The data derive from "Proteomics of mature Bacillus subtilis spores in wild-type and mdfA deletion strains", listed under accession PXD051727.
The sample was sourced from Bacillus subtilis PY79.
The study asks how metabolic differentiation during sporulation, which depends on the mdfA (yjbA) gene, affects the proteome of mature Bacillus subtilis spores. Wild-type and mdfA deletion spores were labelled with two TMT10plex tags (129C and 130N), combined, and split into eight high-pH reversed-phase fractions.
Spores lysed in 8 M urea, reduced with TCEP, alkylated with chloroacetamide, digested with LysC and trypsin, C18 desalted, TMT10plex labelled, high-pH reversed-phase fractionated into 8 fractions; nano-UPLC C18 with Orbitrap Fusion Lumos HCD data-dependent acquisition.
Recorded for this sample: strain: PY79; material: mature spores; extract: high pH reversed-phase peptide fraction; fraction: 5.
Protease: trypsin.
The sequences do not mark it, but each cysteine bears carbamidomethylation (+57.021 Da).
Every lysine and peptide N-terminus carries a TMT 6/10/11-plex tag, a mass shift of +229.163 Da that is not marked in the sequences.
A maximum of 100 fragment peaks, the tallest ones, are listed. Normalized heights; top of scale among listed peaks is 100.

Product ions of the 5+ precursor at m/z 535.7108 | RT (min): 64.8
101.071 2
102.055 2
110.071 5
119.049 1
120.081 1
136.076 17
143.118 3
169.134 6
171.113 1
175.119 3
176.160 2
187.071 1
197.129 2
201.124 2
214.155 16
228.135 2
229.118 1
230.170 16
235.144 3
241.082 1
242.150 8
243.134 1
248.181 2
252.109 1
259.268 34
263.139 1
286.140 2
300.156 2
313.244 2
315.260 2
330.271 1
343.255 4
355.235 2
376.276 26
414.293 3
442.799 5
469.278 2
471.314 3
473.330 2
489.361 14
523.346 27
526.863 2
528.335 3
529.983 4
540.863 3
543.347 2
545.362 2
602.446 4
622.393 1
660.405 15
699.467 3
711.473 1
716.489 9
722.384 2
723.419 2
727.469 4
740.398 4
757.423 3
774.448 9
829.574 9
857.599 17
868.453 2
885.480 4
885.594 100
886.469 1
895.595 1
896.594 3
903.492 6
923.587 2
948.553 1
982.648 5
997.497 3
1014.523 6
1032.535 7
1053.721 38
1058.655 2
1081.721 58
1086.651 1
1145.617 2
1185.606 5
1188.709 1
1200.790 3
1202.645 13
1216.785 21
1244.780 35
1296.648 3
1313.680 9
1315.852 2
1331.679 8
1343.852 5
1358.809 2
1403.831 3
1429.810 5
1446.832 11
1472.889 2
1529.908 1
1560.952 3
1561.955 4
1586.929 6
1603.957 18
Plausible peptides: {"LAGGKPVYVEGLEENHFK": "99%"}
Theoretical neutral mass: 2673.5099 Da; Explained intensity: 69%; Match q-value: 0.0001
Peak annotations: 885.594 is b5, 1081.721 is b7, 1053.721 is a7, 1244.780 is b8, 523.346 is y2, 376.276 is y1, 1216.785 is a8, 136.076 is imm(Y), 857.599 is a5, 230.170 is tag ion, 660.405 is y3, 1202.645 is y8, 1313.680 is y9-H2O, 774.448 is y4, 1331.679 is y9, 1032.535 is y6, 903.492 is y5, 1014.523 is y6-H2O, 169.134 is int(PV-CO), 1343.852 is b9, 1185.606 is y8-NH3, 110.071 is imm(H), 982.648 is b6, 343.255 is b1, 885.480 is y5-H2O, 235.144 is int(VY-CO), 757.423 is y4-NH3, 143.118 is int(GL-CO), 528.335 is b4, 414.293 is b2, 471.314 is b3, 102.055 is imm(E), 1145.617 is y7, 1315.852 is a9, 197.129 is int(PV), 315.260 is a1, 286.140 is int(VEG), 201.124 is int(VE-CO), 300.156 is int(EGL), 1472.889 is b10, 543.347 is int(AGGK), 1529.908 is b11, 120.081 is imm(F), 187.071 is int(EG), 171.113 is int(GL), 243.134 is int(LE), 252.109 is int(NH), 886.469 is y5-NH3, 263.139 is int(VY), 229.118 is int(VE)